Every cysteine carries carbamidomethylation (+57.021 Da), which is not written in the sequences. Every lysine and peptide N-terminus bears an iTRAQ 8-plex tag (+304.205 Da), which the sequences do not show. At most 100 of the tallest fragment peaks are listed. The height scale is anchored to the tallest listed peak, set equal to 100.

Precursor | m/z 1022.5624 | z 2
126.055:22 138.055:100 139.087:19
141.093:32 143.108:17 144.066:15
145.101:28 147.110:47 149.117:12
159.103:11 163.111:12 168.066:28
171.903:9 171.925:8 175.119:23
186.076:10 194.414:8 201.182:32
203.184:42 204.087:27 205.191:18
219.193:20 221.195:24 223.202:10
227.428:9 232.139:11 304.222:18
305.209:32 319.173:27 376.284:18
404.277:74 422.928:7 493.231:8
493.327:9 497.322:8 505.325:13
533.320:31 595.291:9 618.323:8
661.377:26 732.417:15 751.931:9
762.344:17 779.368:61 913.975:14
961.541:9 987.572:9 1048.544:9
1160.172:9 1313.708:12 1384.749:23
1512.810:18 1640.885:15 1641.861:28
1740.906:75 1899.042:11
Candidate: VEQATKPSFESGR
How sure: 0.99
Mods: only the fixed ones; Formula: C75[13C]14H146N24[15N]2O28; Monoisotopic mass: 2043.1210 Da
What each peak is:
175.119	y1
232.139	y2
319.173	y3
376.284	a1
404.277	b1
505.325	a2
533.320	b2
595.291	y5
661.377	b3
732.417	b4
762.344	y7-NH3
779.368	y7
1640.885	y12

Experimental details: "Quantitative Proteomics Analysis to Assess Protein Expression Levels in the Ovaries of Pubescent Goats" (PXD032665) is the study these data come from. The sample was prepared from Capra hircus. Recorded for this sample: strain: Anhui white goat; material: ovary; itraq mix: prepubertal and pubertal ovaries. Proteolysis: trypsin. Instrument: Q Exactive HF.